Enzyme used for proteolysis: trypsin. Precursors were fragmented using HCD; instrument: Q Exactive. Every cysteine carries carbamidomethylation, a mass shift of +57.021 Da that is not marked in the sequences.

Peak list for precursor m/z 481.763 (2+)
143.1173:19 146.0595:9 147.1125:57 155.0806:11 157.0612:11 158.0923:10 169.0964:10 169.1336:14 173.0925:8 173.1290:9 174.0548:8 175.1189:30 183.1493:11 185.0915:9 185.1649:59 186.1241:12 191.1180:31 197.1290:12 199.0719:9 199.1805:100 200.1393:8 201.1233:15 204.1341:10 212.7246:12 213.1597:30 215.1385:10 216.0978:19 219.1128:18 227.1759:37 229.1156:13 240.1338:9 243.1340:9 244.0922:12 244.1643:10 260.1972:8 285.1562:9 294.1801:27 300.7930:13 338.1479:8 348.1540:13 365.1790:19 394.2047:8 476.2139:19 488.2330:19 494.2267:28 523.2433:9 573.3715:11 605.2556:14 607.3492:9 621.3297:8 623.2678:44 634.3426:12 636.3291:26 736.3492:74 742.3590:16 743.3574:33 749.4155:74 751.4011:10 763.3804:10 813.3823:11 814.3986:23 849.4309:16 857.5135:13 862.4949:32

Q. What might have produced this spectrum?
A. ILIEEW[Dioxidation]K (90%)

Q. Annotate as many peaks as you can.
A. 147.1125 [y1 +K], 365.1790 [y2 +W[Dioxidation]], 494.2267 [y3 +E], 623.2678 [y4 +E], 736.3492 [y5 +I], 849.4309 [y6 +L], 227.1759 [b2 +IL], 348.1540 [y2-NH3], 476.2139 [y3-H2O], 605.2556 [y4-H2O], 199.1805 [a2]

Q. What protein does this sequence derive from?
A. Glucosidase 2 subunit beta (Prkcsh, F7EM53), residues 142 to 148.

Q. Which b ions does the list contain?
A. b2.